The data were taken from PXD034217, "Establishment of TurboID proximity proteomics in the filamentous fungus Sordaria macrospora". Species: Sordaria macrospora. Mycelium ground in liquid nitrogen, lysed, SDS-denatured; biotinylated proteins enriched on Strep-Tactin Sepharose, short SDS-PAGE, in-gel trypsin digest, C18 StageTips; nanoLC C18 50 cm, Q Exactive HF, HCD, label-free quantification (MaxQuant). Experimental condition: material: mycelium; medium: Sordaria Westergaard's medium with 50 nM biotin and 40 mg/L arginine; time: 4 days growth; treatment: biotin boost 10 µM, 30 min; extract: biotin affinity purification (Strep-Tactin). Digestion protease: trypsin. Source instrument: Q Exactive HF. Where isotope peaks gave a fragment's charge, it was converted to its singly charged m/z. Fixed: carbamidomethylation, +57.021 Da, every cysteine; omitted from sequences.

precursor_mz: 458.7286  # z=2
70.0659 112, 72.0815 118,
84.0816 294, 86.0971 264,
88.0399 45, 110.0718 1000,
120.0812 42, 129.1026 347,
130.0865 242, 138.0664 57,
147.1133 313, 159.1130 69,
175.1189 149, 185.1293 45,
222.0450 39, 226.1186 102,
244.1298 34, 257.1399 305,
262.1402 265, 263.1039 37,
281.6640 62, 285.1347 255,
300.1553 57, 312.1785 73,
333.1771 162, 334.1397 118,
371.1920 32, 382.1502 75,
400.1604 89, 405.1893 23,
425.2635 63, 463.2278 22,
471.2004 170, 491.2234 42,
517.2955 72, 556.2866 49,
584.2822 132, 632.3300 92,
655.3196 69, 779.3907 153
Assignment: HFDALADK
Posterior probability: 99%
Modified residues: none | Molecular formula: C41H61N11O13 | Error: -2.6 ppm | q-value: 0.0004 | Protein match: Dipeptidyl peptidase 3 (SMACR_04358, A0A8S9A2N1) | Protein positions: 89-96 | Observed mass: 915.443 Da | Order not shown by the fragments: none
Ion assignments: 84.0816 (imm(K-NH3)), 86.0971 (imm(L/I)), 88.0399 (imm(D)), 110.0718 (imm(H)), 120.0812 (imm(F)), 129.1026 (y1-H2O), 130.0865 (y1-NH3), 147.1133 (y1), 185.1293 (internal-AL), 244.1298 (y2-H2O), 257.1399 (a2), 262.1402 (y2), 263.1039 (internal-FD), 285.1347 (b2), 300.1553 (internal-DAL), 333.1771 (y3), 334.1397 (internal-FDA), 371.1920 (internal-DALA), 382.1502 (b3-H2O), 400.1604 (b3), 471.2004 (b4), 517.2955 (y5), 556.2866 (a5), 584.2822 (b5), 632.3300 (y6), 655.3196 (b6), 779.3907 (y7)